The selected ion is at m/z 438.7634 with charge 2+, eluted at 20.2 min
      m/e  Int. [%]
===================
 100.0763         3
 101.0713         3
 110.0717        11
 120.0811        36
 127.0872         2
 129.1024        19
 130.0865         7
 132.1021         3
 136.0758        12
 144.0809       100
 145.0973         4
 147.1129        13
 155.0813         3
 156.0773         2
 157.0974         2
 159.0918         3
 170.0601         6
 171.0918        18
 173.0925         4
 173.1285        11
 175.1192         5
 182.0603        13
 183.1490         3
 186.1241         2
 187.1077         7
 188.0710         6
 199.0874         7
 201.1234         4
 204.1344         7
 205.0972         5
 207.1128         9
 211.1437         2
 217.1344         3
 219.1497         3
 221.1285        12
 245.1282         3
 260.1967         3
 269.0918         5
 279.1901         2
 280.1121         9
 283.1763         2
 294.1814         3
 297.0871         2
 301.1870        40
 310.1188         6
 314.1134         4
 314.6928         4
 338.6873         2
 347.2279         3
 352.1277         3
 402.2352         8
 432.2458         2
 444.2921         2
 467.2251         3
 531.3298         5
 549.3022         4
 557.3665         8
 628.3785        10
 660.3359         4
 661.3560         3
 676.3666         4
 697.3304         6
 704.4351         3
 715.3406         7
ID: ATFPLTVK [uncertain]
Neutral mass: 875.512 Da
Peak annotations: 120.0811: imm(F), 129.1024: y1-H2O, 130.0865: y1-NH3, 145.0973: a2, 147.1129: y1, 155.0813: b2-H2O, 173.0925: b2, 279.1901: y5(2+), 347.2279: y3, 557.3665: y5, 704.4351: y6

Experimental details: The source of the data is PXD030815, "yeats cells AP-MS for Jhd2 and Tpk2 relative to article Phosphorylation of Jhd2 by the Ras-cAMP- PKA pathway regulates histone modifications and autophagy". The sample analysed here came from Saccharomyces cerevisiae. Recorded for this sample: material: affinity-purified protein complexes from cell lysate; medium: YPD rich medium; time: grown to OD600 1.0; extract: anti-FLAG or IgG bead affinity purification, on-bead trypsin digest. The proteins had been digested by trypsin. MS2 spectra: HCD, acquired on Q Exactive HF.